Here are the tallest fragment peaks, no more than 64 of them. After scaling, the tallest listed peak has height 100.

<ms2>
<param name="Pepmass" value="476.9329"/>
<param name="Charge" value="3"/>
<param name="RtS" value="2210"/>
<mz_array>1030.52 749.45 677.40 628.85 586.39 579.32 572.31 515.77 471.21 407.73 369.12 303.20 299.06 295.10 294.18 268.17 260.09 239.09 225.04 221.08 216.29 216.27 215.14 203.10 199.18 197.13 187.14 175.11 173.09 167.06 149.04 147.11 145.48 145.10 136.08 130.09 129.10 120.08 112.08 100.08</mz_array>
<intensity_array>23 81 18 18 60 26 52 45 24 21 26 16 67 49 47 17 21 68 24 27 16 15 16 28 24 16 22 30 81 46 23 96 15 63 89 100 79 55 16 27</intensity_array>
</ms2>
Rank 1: ATLLSEHNAVVFK
Probability: 99%
Modifications: none; Molecular formula: C65H105N17O19; Monoisotopic mass: 1427.7773 Da; Precursor mass error: -0.3 ppm; Intensity explained: 48%; Bonds covered: 8 of 12
Identified fragments: y1+ (147.11); y2+ (294.18); y3++ (197.13); y6+ (677.40); y7++ (407.73); y9+ (1030.52); y9++ (515.77); y10++ (572.31); y11++ (628.85); b2+ (173.09); y1-H2O+ (129.10); y1-NH3+ (130.09); b3-H2O+ (268.17); a2+ (145.10); TL-CO internal (187.14); TL internal (215.14); Imm-F (120.08)

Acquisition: Biofilms were scraped from the walls of a nuclear facility storage pool at four locations. Each sample was analysed once by metaproteomics to identify taxa and compare the functions of the two main genera. Sample conditions: organism: biofilm bacterial community (Sphingomonas, Caulobacter, Acidovorax); material: biofilm scraped from pool wall; setting: storage pool for radioactive materials in a nuclear facility. Proteins were cut into peptides with trypsin. Acquisition instrument: Q Exactive HF.